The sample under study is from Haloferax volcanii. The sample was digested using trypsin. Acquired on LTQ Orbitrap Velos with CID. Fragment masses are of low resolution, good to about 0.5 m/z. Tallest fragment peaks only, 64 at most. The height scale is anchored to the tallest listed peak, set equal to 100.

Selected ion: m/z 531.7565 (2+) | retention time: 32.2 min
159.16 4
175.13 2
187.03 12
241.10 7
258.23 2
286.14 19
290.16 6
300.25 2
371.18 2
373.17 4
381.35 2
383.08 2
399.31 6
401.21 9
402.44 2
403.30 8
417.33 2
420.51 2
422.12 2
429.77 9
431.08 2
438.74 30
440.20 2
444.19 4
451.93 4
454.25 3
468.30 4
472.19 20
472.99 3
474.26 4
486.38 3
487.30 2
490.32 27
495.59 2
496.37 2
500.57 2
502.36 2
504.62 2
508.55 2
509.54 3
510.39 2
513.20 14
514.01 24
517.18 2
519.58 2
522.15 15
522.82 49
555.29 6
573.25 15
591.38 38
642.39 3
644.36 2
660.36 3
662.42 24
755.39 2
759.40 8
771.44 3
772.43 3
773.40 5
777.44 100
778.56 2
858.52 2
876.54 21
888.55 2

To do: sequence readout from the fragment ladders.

Neutral mass 1061.498 Da (precursor m/z 531.7565, 2+).

The y series goes from the C-terminus, and its starting value is water plus a proton (19.018):
y1 175.13: +156.11 = R
y2 290.16: +115.03 = D
y3 403.30: +113.14 = L/I
y4 490.32: +87.02 = S
y5 591.38: +101.06 = T
y6 662.42: +71.04 = A
y7 777.44: +115.02 = D
y8 876.54: +99.10 = V
From the final y ion to the whole peptide (MH+): 185.97 = a mass that would fit W, or A + D, or E + G, or S + V

b series, N-terminal end first, starting from the mass of a proton (1.007):
b ion 187.03: +186.02 = a mass that would fit W, or A + D, or E + G, or S + V
b ion 286.14: +99.11 = V
b ion 401.21: +115.07 = D
b ion 472.19: +70.98 = A
b ion 573.25: +101.06 = T
b ion 660.36: +87.11 = S
b ion 773.40: +113.04 = L/I
b ion 888.55: +115.15 = D
From the end of the b ladder to the whole peptide (MH+, less water): 155.95 = R

Together the steps give (186.02 Da)VDATSLDR, with each open stretch written as its mass. Each L may be isoleucine.

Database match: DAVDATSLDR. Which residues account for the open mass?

DA weighs 186.064, for the gap of 186.02.
Whole peptide: calculated 1061.499 Da, measured 1061.498.

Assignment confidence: firm, 99%
Marked peaks:
159.16 → a2
175.13 → y1
187.03 → b2
258.23 → a3
286.14 → b3
290.16 → y2
373.17 → a4
401.21 → b4
403.30 → y3
429.77 → y8-H2O++
438.74 → y8++
454.25 → b5-H2O
472.19 → b5
474.26 → y9++
490.32 → y4
522.82 → precursor-H2O++
555.29 → b6-H2O
573.25 → b6
591.38 → y5
642.39 → b7-H2O
660.36 → b7
662.42 → y6
755.39 → b8-H2O
759.40 → y7-H2O
773.40 → b8
777.44 → y7
778.56 → y7 13C
876.54 → y8
888.55 → b9